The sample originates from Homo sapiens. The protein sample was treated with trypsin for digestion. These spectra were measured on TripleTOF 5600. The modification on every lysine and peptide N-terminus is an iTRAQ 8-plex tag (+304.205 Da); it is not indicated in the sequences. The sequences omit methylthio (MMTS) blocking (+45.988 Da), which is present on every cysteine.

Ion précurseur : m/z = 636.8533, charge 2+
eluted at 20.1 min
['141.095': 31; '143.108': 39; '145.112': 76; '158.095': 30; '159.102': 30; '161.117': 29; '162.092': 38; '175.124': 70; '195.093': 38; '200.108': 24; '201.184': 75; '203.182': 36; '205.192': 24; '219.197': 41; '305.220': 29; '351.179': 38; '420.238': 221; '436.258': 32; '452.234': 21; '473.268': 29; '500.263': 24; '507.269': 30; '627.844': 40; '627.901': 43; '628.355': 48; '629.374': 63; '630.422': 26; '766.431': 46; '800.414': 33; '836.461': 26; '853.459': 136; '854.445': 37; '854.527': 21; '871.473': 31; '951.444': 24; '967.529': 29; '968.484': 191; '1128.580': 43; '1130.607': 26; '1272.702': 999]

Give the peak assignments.
y1-NH3+ at 158.095 | b4++ at 351.179 | b1+ at 420.238 | b7++ at 500.263 | b2+ at 507.269 | precursor-H2O++ at 627.844 | y6+ at 629.374 | y7+ at 766.431 | b5+ at 800.414 | y8+ at 853.459 | b6+ at 871.473 | precursor+ at 1272.702

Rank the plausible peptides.
DSHGVAQVR
P(correct): 0.99

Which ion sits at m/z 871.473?
m/z 871.473 represents b6+, namely the first 6 residues (DSHGVA), charge 1+.

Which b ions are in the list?
b1, b2, b4, b5, b6 and b7.